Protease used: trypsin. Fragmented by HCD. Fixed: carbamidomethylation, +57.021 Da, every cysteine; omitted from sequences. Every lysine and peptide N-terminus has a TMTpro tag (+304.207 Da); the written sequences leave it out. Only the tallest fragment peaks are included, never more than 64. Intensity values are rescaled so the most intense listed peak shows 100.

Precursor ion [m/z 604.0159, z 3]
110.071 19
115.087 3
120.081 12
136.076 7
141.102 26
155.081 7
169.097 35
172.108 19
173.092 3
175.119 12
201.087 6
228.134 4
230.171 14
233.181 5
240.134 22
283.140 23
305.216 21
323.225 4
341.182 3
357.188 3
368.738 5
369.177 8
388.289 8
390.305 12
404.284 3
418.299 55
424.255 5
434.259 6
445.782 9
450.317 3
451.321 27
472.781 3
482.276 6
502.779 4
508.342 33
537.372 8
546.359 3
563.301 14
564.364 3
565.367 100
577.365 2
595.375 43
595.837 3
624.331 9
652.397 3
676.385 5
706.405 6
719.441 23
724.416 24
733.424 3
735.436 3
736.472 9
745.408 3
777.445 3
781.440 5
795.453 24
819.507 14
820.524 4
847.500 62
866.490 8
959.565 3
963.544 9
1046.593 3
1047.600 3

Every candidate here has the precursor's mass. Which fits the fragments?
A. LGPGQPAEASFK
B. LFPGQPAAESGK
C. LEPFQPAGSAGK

The answer is B.

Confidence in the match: 99%
Explained peaks:
mz,ion
565.37,b2
847.50,b5
418.30,b1
595.38,y3
169.10,int. PA
508.34,y2
451.32,y1
141.10,int. PA-CO
795.45,y5
724.42,y4
283.14,int. PGQ
719.44,b4
240.13,int. PAA
305.22,cleaved tag
819.51,a5
120.08,immonium F
390.31,a1
963.54,y7
369.18,int. PAAE
866.49,y6
537.37,a2
155.08,int. PG
706.41,y4-H2O
201.09,int. AE
482.28,y7++
777.45,y5-H2O
173.09,int. AE-CO
577.37,y3-H2O